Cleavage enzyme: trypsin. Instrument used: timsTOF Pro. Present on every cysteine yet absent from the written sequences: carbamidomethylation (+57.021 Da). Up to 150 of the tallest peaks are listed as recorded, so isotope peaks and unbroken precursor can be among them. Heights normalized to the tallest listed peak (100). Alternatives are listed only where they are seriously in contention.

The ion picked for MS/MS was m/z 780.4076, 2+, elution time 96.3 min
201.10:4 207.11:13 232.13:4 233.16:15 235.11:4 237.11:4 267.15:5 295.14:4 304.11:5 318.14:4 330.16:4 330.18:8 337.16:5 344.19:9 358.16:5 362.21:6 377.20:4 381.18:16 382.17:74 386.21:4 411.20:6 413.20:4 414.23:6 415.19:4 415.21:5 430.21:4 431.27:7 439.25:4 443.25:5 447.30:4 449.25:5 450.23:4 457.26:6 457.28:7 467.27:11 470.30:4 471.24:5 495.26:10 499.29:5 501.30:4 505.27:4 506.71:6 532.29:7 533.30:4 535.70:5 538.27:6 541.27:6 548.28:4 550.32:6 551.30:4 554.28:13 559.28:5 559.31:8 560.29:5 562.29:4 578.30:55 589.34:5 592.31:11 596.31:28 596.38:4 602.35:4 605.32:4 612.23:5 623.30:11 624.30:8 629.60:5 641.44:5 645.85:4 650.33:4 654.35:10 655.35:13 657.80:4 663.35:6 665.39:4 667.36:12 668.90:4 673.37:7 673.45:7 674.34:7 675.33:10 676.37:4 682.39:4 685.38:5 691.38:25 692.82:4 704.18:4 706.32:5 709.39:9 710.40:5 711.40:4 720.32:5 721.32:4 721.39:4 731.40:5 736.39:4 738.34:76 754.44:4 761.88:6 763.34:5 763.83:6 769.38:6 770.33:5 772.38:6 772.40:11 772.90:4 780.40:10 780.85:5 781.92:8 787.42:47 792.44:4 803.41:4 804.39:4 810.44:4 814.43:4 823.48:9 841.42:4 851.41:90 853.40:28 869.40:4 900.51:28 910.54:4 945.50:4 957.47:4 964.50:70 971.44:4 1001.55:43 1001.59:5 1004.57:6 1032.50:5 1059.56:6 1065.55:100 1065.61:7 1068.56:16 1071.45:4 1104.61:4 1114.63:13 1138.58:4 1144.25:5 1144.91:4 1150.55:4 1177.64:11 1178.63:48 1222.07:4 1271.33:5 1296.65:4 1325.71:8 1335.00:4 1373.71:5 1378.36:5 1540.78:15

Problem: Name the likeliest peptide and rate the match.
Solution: SFFITIIDEISM(ox)K
How sure: 99%

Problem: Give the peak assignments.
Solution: y9 (1065.55), y7 (851.41), y6 (738.34), b3 (382.17), y8 (964.50), b5-H2O (578.30), y10 (1178.63), y7-CH4SO (787.42), y9-CH4SO (1001.55), y8-CH4SO (900.51), b5 (596.31), b6-H2O (691.38), y3 (381.18), a2 (207.11), y10-CH4SO (1114.63), a4 (467.27), y5 (623.30), y11-H2O 2+ (654.35), parent 2+ (780.40), b4 (495.26), int(FIT-H2O) (344.19), b6 (709.39), y11 (1325.71), y5-CH4SO (559.31), y11 2+ (663.35), int(FIT) (362.21), int(TIID) (443.25), int(IIDE) (471.24), y6-H2O (720.32), int(FF-CO) (267.15), int(IDE) (358.16), b2 (235.11), int(FF) (295.14), int(EIS) (330.16), y6-H2O isotope (721.32)